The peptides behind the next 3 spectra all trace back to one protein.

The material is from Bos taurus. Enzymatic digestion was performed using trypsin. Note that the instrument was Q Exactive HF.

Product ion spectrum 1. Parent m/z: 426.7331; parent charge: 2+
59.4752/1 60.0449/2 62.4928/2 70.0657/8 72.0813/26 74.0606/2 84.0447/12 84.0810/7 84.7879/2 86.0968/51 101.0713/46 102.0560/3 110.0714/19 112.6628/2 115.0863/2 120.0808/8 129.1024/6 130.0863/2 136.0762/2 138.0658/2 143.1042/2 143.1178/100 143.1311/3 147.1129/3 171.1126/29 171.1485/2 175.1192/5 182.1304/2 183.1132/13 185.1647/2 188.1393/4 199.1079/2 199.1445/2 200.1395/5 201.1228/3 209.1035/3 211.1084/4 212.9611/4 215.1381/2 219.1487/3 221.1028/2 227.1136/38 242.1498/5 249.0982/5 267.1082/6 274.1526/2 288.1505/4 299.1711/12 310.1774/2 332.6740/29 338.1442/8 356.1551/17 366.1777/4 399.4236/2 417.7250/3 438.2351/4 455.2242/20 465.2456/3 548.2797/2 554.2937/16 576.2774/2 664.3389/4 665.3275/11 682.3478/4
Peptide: GLQVVEHA
Conf.: 0.99
Annotated peaks: y2 at 227.1136, y3 at 356.1551, y4 at 455.2242, y5 at 554.2937, y6 at 682.3478, b2 at 171.1126, b3 at 299.1711, y2-H2O at 209.1035, y3-H2O at 338.1442, y6-H2O at 664.3389, y6-NH3 at 665.3275, y6-H2O++ at 332.6740, a2 at 143.1178, precursor-H2O++ at 417.7250, internal VV-CO at 171.1485, internal VV at 199.1445, internal LQ at 242.1498, internal EH-H2O at 249.0982, internal EH at 267.1082, internal VEH at 366.1777, internal VVEH at 465.2456, V immonium at 72.0813, E-H2O immonium at 84.0447, L/I immonium at 86.0968, Q immonium at 101.0713, E immonium at 102.0560, H immonium at 110.0714

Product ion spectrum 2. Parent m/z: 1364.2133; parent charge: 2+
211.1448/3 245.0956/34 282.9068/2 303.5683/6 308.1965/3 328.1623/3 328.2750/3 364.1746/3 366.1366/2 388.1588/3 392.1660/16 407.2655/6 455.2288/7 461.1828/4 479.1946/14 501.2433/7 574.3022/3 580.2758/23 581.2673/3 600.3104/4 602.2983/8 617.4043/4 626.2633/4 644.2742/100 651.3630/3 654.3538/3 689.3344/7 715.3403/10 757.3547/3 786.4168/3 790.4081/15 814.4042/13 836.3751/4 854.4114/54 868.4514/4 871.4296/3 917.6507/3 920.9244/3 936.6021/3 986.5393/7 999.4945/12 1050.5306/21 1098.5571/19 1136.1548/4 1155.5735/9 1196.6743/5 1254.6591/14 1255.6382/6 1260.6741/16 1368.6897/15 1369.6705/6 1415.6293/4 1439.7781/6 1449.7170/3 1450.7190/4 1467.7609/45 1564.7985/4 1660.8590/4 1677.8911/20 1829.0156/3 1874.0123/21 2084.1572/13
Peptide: YSHLVDVGQVGVNVPIPVPLPM[Oxidation]FSF
Conf.: 0.95
Annotated peaks: y5 at 644.2742, y6 at 757.3547, y7 at 854.4114, y9 at 1050.5306, y11 at 1260.6741, b3 at 388.1588, b4 at 501.2433, b5 at 600.3104, b6 at 715.3403, b7 at 814.4042, b8 at 871.4296, b9 at 999.4945, b10 at 1098.5571, b11 at 1155.5735, b12 at 1254.6591, b13 at 1368.6897, b14 at 1467.7609, b15 at 1564.7985, b16 at 1677.8911, b18 at 1874.0123, b20 at 2084.1572, y5-CH4SO at 580.2758, y5-H2O at 626.2633, y7-CH4SO at 790.4081, y9-CH4SO at 986.5393, y11-CH4SO at 1196.6743, b14-NH3 at 1450.7190, b16-NH3 at 1660.8590, a7 at 786.4168, internal PI at 211.1448, internal PM[Oxidation] at 245.0956, internal PIP at 308.1965, internal PM[Oxidation]F at 392.1660, internal VPIP at 407.2655, internal PLPM[Oxidation] at 455.2288, internal PM[Oxidation]FS at 479.1946, internal PLPM[Oxidation]F at 602.2983, internal PIPVPL at 617.4043, internal PLPM[Oxidation]FS at 689.3344

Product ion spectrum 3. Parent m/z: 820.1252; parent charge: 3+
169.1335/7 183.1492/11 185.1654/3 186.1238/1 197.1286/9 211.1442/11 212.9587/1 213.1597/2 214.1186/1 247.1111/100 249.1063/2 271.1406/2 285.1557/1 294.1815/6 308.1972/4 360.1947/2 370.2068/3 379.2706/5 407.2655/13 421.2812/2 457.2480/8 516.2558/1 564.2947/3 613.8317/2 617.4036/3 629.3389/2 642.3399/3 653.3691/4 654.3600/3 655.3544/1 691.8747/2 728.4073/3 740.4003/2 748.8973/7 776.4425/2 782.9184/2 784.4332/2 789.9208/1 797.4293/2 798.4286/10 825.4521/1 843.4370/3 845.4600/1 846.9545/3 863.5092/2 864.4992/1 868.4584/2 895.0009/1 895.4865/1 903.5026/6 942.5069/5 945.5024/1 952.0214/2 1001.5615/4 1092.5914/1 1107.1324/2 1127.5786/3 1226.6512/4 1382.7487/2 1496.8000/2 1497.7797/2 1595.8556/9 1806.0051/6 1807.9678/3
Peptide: KYSHLVDVGQVGVNVPIPVPLPM
Conf.: 0.99
Annotated peaks: y2 at 247.1111, y3 at 360.1947, y4 at 457.2480, y6 at 653.3691, y8 at 863.5092, b4 at 516.2558, b5 at 629.3389, b6 at 728.4073, b7 at 843.4370, b8 at 942.5069, b10 at 1127.5786, b10++ at 564.2947, b11 at 1226.6512, b11++ at 613.8317, b12++ at 642.3399, b13 at 1382.7487, b13++ at 691.8747, b14 at 1496.8000, b14++ at 748.8973, b15 at 1595.8556, b15++ at 798.4286, b16++ at 846.9545, b17 at 1806.0051, b17++ at 903.5026, b18++ at 952.0214, b19++ at 1001.5615, b15-NH3++ at 789.9208, internal VP-CO at 169.1335, internal PI-CO at 183.1492, internal LV-CO at 185.1654, internal VN-CO at 186.1238, internal VP at 197.1286, internal PI at 211.1442, internal LV at 213.1597, internal VN at 214.1186, internal GVN at 271.1406, internal VGQ at 285.1557, internal PVP at 294.1815, internal PIP at 308.1972, internal VGVN at 370.2068, internal VPIP at 407.2655, internal PIPVPL at 617.4036

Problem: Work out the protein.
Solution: Methylmalonate-semialdehyde/malonate-semialdehyde dehydrogenase [acylating], mitochondrial (ALDH6A1, Q07536).

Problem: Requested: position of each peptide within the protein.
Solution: GLQVVEHA (143-150), KYSHLVDVGQVGVNVPIPVPLPM (461-483), YSHLVDVGQVGVNVPIPVPLPMFSF (462-486).

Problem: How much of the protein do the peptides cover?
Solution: 6% coverage, from 34 of 537 residues.